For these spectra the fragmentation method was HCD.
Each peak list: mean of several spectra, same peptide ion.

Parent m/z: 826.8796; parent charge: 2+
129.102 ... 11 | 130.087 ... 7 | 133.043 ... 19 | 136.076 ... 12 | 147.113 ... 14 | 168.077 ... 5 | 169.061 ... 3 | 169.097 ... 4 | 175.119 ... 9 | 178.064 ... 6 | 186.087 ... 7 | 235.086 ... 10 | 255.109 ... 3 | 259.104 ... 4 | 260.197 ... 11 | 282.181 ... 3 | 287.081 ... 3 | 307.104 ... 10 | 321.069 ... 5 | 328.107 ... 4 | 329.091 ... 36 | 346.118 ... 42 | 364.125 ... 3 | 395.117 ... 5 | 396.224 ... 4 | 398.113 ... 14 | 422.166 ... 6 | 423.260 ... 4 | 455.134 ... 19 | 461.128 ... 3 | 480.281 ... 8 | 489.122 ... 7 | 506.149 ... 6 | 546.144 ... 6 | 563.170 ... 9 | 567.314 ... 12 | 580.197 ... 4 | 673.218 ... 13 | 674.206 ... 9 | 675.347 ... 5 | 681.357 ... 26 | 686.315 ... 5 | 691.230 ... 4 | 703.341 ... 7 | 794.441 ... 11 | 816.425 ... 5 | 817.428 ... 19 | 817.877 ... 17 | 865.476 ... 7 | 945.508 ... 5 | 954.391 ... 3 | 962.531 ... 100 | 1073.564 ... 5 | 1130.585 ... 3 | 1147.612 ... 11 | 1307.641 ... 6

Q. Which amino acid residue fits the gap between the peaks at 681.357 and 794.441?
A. The gap equals 113.084 and corresponds to leucine or isoleucine (L/I), which has a residue mass of 113.084.

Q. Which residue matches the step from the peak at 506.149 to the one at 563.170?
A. The step is 57.021; glycine (G) has residue mass 57.021 and matches it.

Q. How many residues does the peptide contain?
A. Length: 15 residues.

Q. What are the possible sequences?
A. QGC(cam)C(cam)GQPAINSGYIK
Reliability: 99%

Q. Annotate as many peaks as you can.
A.
ion	m/z
y1 +K	147.113
y2 +I	260.197
y3 +Y	423.260
y4 +G	480.281
y5 +S	567.314
y6 +N	681.357
y7 +I	794.441
y8 +A	865.476
y9 +P	962.531
y11 +GQ	1147.612
y12 +C(cam)	1307.641
b2 +QG	186.087
b3 +C(cam)	346.118
b4 +C(cam)	506.149
b5 +G	563.170
b6 +Q	691.230
y1-H2O	129.102
y1-NH3	130.087
y9-NH3	945.508
y10-NH3	1073.564
y11-NH3	1130.585
b2-H2O	168.077
b2-NH3	169.061
b3-H2O	328.107
b3-NH3	329.091
b4-NH3	489.122
b5-NH3	546.144
b6-H2O	673.218
b6-NH3	674.206
b9-H2O	954.391
precursor-H2O++	817.877
internal PA	169.097
internal NSG	259.104
internal PAI	282.181
internal C(cam)C(cam)	321.069
internal PAIN	396.224
internal NSGY	422.166
immonium C(cam)	133.043
immonium Y	136.076

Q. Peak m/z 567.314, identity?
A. m/z: 567.314 | Ion: y5 | Description: the last 5 residues (SGYIK), charge 1+

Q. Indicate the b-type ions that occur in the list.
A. b2, b3, b4, b5 and b6.